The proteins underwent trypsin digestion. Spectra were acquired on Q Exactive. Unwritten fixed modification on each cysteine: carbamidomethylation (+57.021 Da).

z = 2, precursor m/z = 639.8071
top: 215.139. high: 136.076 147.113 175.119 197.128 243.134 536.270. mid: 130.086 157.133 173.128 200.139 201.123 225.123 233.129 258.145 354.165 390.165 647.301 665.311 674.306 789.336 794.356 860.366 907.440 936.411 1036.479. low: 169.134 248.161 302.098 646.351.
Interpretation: EIELEEPYEK
Confidence: almost certain, 99%
Modifications: none
Mass error: -2.4 ppm
Intensity explained: 65%
Observed mass: 1277.600 Da
Order taken from the database: E1-I2, P7-E9
Ions assigned:
| m/z | ion |
|---|---|
| 130.086 | y1-NH3+ |
| 136.076 | imm(Y) |
| 147.113 | y1+ |
| 215.139 | a2+ |
| 225.123 | b2-H2O+ |
| 243.134 | b2+ |
| 258.145 | y2-H2O+ |
| 354.165 | b3-H2O+ |
| 390.165 | int(EPY) |
| 536.270 | y4+ |
| 647.301 | y5-H2O+ |
| 665.311 | y5+ |
| 794.356 | y6+ |
| 907.440 | y7+ |
| 1036.479 | y8+ |